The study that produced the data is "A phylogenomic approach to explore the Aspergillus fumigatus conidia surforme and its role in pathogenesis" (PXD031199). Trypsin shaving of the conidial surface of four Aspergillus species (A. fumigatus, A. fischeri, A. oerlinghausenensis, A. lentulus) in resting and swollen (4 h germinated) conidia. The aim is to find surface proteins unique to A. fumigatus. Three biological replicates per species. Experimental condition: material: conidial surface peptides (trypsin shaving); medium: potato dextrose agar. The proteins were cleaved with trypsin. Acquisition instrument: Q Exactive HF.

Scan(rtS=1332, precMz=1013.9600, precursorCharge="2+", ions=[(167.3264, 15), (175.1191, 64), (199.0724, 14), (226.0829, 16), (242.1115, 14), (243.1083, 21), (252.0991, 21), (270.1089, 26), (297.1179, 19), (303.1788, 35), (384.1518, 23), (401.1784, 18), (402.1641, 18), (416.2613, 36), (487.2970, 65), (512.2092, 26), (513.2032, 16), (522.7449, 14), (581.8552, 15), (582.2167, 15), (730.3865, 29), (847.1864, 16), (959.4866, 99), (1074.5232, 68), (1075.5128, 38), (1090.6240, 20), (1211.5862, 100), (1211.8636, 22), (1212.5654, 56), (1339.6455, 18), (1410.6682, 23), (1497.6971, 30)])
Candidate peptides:
1. ESANQSAQHDTQNEALQR (99%)
Theoretical neutral mass: 2025.9100 Da | Precursor mass error: -2.3 ppm | Intensity explained: 72% | Residues whose order the peaks leave open: E1-N4, T11-Q12, N13-E14
Peak annotations:
y1 175.12
y2 303.18
y3 416.26
y4 487.30
y6 730.39
y8 959.49
y9 1074.52
y10 1211.59
y11 1339.65
y12 1410.67
y13 1497.70
b4 402.16
b2-H2O 199.07
b3-H2O 270.11
b4-H2O 384.15
b5-H2O 512.21
b5-NH3 513.20
internal NQ 243.11
internal SANQ 401.18